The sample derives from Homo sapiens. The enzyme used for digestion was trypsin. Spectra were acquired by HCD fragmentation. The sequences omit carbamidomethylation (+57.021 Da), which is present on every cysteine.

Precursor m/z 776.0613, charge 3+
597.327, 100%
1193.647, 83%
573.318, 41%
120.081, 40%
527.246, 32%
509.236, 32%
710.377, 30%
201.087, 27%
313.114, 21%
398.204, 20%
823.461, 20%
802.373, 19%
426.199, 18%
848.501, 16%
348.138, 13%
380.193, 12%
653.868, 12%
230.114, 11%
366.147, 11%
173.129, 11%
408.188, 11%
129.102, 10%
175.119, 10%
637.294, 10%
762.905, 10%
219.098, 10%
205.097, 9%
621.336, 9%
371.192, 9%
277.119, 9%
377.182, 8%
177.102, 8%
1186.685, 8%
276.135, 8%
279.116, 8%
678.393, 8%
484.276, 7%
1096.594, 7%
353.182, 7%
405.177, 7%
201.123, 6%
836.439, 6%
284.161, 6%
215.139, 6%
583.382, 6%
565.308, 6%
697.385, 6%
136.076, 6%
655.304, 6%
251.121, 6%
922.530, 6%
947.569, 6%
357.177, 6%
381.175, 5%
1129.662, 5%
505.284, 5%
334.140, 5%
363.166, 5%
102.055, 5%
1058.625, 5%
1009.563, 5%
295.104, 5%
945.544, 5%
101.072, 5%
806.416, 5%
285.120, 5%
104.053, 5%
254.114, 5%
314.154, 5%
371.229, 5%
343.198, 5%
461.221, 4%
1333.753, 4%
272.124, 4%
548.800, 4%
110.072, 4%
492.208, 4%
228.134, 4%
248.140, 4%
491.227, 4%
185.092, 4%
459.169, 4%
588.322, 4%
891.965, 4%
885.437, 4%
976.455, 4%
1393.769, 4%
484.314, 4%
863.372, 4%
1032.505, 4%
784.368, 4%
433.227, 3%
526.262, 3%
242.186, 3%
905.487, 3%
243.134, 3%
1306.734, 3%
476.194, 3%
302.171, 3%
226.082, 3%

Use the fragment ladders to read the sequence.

The uncharged mass of the precursor at m/z 776.0613 (3+) is 2325.162 Da.

y series, read from the C-terminus, starting from water plus a proton (19.018):
y1 175.119: +156.101 = R
y(n) 573.318: +398.199 = an unassigned stretch
y(n) 710.377: +137.059 = H
y(n) 823.461: +113.084 = L/I
y(n) 922.530: +99.069 = V
y(n) 1009.563: +87.033 = S
y(n) 1096.594: +87.031 = S
y(n) 1193.647: +97.053 = P
y(n) 1306.734: +113.087 = L/I
y(n) 1393.769: +87.035 = S
The last y ion falls 932.40 short of MH+, which corresponds to an unassigned stretch

The b ions, taken from the N-terminus, build up from a proton (1.007):
b(n) 226.082: +225.075 = an unassigned stretch
b(n) 313.114: +87.032 = S
b(n) 426.199: +113.085 = L/I
b(n) 527.246: +101.047 = T
b(n) 655.304: +128.058 = Q
b(n) 802.373: +147.069 = F

b 802.373 plus y 1393.769 differs from the neutral mass plus two protons by 131.03 = M

That gives <225.075>SLTQFMSLPSSVLH<398.199>R; these steps do not settle the rest. Mass does not tell L from I, so L stands for either.

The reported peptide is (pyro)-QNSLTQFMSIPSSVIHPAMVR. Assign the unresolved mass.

(pyro)-QN weighs 225.075, for the gap of 225.075.
PAMV weighs 398.199, for the gap of 398.199.
Whole peptide: calculated 2325.161 Da, measured 2325.162.

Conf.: firm
Peak annotations:
597.327	y11++
1193.647	y11
573.318	y5
120.081	immonium F
527.246	b5
509.236	b5-H2O
710.377	y6
313.114	b3
398.204	a4
823.461	y7
802.373	b7
426.199	b4
348.138	FMS-H2O internal
653.868	y12++
230.114	TQ internal
366.147	FMS internal
173.129	SL-CO internal
408.188	b4-H2O
175.119	y1
637.294	b6-H2O
762.905	y14++
621.336	PSSVIH internal
371.192	PSSV internal
377.182	TQF internal
276.135	QF internal
279.116	FM internal
484.276	PSSVI internal
1096.594	y10
201.123	SL internal
836.439	y15++
284.161	SLT-H2O internal
215.139	LT internal
697.385	y13++
655.304	b6
251.121	FM-CO internal
922.530	y8
505.284	y9++
1009.563	y9
295.104	b3-H2O
101.072	immonium Q
285.120	a3
104.053	immonium M
254.114	PSS-H2O internal
343.198	LTQ internal
272.124	PSS internal
548.800	y10++
110.072	immonium H
248.140	QF-CO internal
185.092	PS internal
588.322	y11-H2O++
1393.769	y13
784.368	b7-H2O
1306.734	y12
302.171	SLT internal
226.082	b2